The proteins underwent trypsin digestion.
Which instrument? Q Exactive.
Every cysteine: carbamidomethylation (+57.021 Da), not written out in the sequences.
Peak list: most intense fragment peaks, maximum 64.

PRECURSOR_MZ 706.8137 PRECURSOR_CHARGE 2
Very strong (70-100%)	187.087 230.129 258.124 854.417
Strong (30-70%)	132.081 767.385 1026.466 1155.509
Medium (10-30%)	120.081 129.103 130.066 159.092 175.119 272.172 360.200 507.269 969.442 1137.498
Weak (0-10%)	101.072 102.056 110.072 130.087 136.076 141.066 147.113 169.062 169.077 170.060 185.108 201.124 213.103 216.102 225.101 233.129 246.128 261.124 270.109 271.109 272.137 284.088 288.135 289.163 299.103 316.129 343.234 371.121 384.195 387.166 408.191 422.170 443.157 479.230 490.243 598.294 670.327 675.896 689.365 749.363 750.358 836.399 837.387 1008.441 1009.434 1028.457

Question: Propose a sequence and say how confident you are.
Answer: AWEGDSPYFANR
Estimated probability: 99%
Next best: none

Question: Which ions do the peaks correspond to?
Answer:
m/z 175.12: y1
m/z 289.16: y2
m/z 360.20: y3
m/z 507.27: y4
m/z 670.33: y5
m/z 767.39: y6
m/z 384.20: y6^2+
m/z 854.42: y7
m/z 969.44: y8
m/z 1026.47: y9
m/z 1155.51: y10
m/z 258.12: b2
m/z 387.17: b3
m/z 272.14: y2-NH3
m/z 490.24: y4-NH3
m/z 750.36: y6-NH3
m/z 836.40: y7-H2O
m/z 837.39: y7-NH3
m/z 1009.43: y9-NH3
m/z 1137.50: y10-H2O
m/z 230.13: a2
m/z 233.13: int(PY-CO)
m/z 261.12: int(PY)
m/z 288.14: int(WE-CO)
m/z 316.13: int(WE)
m/z 408.19: int(PYF)
m/z 479.23: int(PYFA)
m/z 102.06: imm. E
m/z 120.08: imm. F
m/z 136.08: imm. Y
m/z 159.09: imm. W

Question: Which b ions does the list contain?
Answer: b2 and b3.

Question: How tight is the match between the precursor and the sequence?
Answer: Calculated m/z: 706.8151; error: -2.0 ppm.

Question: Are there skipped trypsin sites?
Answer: No site was missed.

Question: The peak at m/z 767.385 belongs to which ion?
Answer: mz=767.385; ion=y6; description=the last 6 residues (PYFANR), charge 1+